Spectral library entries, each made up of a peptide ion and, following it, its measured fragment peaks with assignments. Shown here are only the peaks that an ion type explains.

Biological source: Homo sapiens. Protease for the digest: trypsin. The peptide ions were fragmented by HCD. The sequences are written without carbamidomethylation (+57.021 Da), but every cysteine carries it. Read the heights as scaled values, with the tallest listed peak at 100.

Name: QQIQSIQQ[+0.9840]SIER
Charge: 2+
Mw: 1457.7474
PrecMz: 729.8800
productMz: [101.071, 102.055, 173.129, 175.119, 201.124, 216.098, 239.114, 240.098, 242.150, 257.125, 352.197, 353.182, 370.210, 480.254, 504.278, 633.318, 720.876, 761.380, 874.464, 943.482, 961.495, 1072.524, 1089.551, 1202.644]
abundance: [42, 7, 17, 66, 24, 9, 63, 70, 23, 40, 21, 37, 20, 7, 31, 27, 95, 59, 41, 7, 100, 29, 81, 43]
ion: ["a1", "immonium E", "internal-SI-CO", "y1", "internal-SI", "internal-QS", "b2-H2O", "b2-NH3", "internal-QI", "b2", "b3-H2O", "b3-NH3", "b3", "b4-H2O", "y4", "y5", "prec-H2O²⁺", "y6", "y7", "y8-H2O", "y8", "y9-NH3", "y9", "y10"]
ID confidence: fairly high

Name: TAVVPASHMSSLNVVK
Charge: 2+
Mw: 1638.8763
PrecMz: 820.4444
productMz: [110.071, 129.102, 130.086, 145.097, 147.113, 171.149, 173.092, 197.128, 199.144, 244.165, 246.181, 272.160, 343.233, 345.247, 371.227, 393.188, 507.775, 626.334, 635.333, 635.834, 648.326, 684.866, 734.389, 745.403, 746.435, 877.481, 1014.535, 1101.567, 1252.632, 1269.659, 1368.716, 1394.716]
abundance: [3, 2, 2, 8, 9, 5, 40, 2, 3, 1, 7, 100, 7, 2, 12, 2, 2, 1, 37, 38, 2, 10, 2, 2, 3, 6, 2, 6, 3, 57, 3, 3]
ion: ["immonium H", "y1-H2O", "y1-NH3", "a2", "y1", "internal-VV-CO", "b2", "internal-VP", "internal-VV", "a3", "y2", "b3", "a4", "y3", "b4", "internal-PASH", "y9²⁺", "y12-H2O²⁺", "y12²⁺", "y12²⁺ 13C", "b13²⁺", "y13²⁺", "y14²⁺", "b8-H2O", "y7", "y8", "y9", "y10", "y12-NH3", "y12", "y13", "b14"]
ID confidence: high

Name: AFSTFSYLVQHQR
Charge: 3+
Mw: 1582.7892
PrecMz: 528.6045
productMz: [101.072, 110.072, 120.081, 136.076, 161.092, 171.077, 175.119, 189.087, 191.118, 207.113, 219.113, 221.129, 223.108, 235.108, 249.124, 251.103, 288.134, 303.177, 306.144, 318.145, 336.156, 364.187, 380.161, 389.182, 390.728, 398.171, 423.187, 440.237, 472.259, 511.257, 515.775, 551.268, 568.296, 580.801, 589.310, 630.829, 639.834, 667.364, 674.345, 683.350, 747.879, 756.884, 763.422, 780.449, 943.512, 1013.521, 1030.544, 1177.611]
abundance: [2, 5, 100, 6, 3, 2, 7, 4, 75, 4, 20, 5, 2, 4, 1, 2, 2, 8, 4, 6, 2, 2, 2, 1, 3, 2, 3, 14, 5, 2, 13, 2, 27, 2, 17, 2, 11, 28, 5, 33, 2, 2, 1, 23, 12, 1, 18, 5]
ion: ["immonium Q", "immonium H", "immonium F", "immonium Y", "internal-ST-CO", "internal-ST-H2O", "y1", "internal-ST", "a2", "internal-FS-CO", "b2", "internal-TF-CO", "internal-SY-CO", "internal-FS", "internal-TF", "internal-SY", "b3-H2O", "y2", "b3", "internal-FST-H2O", "internal-FST", "internal-SYL", "internal-FSY-H2O", "b4-H2O", "y6²⁺", "internal-FSY", "internal-STFS", "y3", "y7²⁺", "internal-FSYL", "y8²⁺", "y4-NH3", "y4", "y9-NH3²⁺", "y9²⁺", "y10-H2O²⁺", "y10²⁺", "y5", "y11-H2O²⁺", "y11²⁺", "y12-H2O²⁺", "y12²⁺", "y6-NH3", "y6", "y7", "y8-NH3", "y8", "y9"]
ID confidence: high

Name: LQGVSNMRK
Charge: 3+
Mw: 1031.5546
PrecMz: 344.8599
productMz: [101.071, 101.108, 112.087, 129.103, 130.087, 147.113, 225.123, 242.150, 271.177, 303.214, 309.163, 318.168, 367.702, 387.207, 396.213, 434.255, 451.237, 451.729, 460.242, 531.271, 548.301, 617.319, 618.304, 635.330, 734.398, 791.419]
abundance: [8, 2, 9, 98, 12, 26, 11, 11, 2, 5, 3, 40, 11, 3, 70, 13, 47, 100, 12, 10, 19, 7, 17, 100, 8, 7]
ion: ["immonium Q", "immonium K", "immonium R-NH3", "y1-H2O", "y1-NH3", "y1", "b2-NH3", "b2", "a3", "y2", "y5-H2O²⁺", "y5²⁺", "y6²⁺", "y7-H2O²⁺", "y7²⁺", "y3", "y8-H2O²⁺", "y8-NH3²⁺", "y8²⁺", "y4-NH3", "y4", "y5-H2O", "y5-NH3", "y5", "y6", "y7"]
ID confidence: high